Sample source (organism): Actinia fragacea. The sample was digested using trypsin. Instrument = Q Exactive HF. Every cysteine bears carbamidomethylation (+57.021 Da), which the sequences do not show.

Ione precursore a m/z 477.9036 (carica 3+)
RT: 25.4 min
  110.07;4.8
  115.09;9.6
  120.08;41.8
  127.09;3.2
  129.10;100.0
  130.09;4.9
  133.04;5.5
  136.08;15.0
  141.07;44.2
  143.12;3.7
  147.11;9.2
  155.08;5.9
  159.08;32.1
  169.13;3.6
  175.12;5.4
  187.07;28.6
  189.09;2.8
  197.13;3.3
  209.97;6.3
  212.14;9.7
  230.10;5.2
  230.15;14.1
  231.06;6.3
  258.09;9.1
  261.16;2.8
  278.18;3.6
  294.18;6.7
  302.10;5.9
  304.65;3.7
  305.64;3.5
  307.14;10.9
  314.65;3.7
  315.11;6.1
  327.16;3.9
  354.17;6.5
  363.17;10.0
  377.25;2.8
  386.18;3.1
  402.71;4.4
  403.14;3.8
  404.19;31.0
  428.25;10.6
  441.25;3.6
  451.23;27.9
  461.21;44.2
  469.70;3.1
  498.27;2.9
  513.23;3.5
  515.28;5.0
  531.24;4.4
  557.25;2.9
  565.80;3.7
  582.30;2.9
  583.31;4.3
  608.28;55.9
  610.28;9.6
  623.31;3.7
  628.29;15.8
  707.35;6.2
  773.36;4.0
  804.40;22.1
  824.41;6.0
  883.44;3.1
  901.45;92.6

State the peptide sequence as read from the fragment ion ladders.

Precursor record: m/z 477.9036 | charge 3+ | neutral mass 1430.689 Da.

y ladder (C-terminus first), start = water + proton (19.018):
y1 147.11: +128.09 = K
y2 307.14: +160.03 = C(+57.02)
y3 404.19: +97.05 = P
y4 461.21: +57.02 = G
y5 608.28: +147.07 = F
y6 707.35: +99.07 = V
y7 804.40: +97.05 = P
y8 901.45: +97.05 = P
MH+ exceeds the last y ion by 530.25, corresponding to a gap that this step does not resolve

Here is the b series, read from the N-terminus and starting from a proton (1.007):
b(n) 187.07: +186.06 = perhaps W, or A + D, or E + G (order unknown)
b(n) 302.10: +115.03 = D
b(n) 403.14: +101.04 = T
b(n) 531.24: +128.10 = K
b(n) 628.29: +97.05 = P
b(n) 824.41: +196.12 = perhaps P + V (order unknown)

Putting the steps together: <186.06>DTKPPVFGPCK. This is not a full sequence.

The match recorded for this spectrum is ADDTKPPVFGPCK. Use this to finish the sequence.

186.06 = AD (calculated 186.064)
Its calculated mass is 1430.686 Da, and the precursor gives 1430.689.

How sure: 99%
Peak labels:
m/z 120.08: immonium F
m/z 127.09: int GP-CO
m/z 129.10: y1-H2O
m/z 130.09: y1-NH3
m/z 133.04: immonium C(cam)
m/z 147.11: y1
m/z 155.08: int GP
m/z 159.08: a2
m/z 169.13: int PV-CO
m/z 187.07: b2
m/z 197.13: int PV
m/z 212.14: int TK-H2O
m/z 230.10: int PC-CO
m/z 230.15: int TK
m/z 231.06: int DD
m/z 258.09: int PC
m/z 294.18: int PPV
m/z 302.10: b3
m/z 304.65: y5++
m/z 305.64: b6-H2O++
m/z 307.14: y2
m/z 314.65: b6++
m/z 315.11: int GPC
m/z 354.17: b7-H2O++
m/z 363.17: b7++
m/z 386.18: y3-H2O
m/z 402.71: y7++
m/z 403.14: b4
m/z 404.19: y3
m/z 441.25: int PPVF
m/z 451.23: y8++
m/z 461.21: y4
m/z 498.27: int PPVFG
m/z 513.23: b5-H2O
m/z 515.28: y9++
m/z 531.24: b5
m/z 565.80: y10++
m/z 608.28: y5
m/z 610.28: b6-H2O
m/z 623.31: y11++
m/z 628.29: b6
m/z 707.35: y6
m/z 804.40: y7
m/z 824.41: b8
m/z 901.45: y8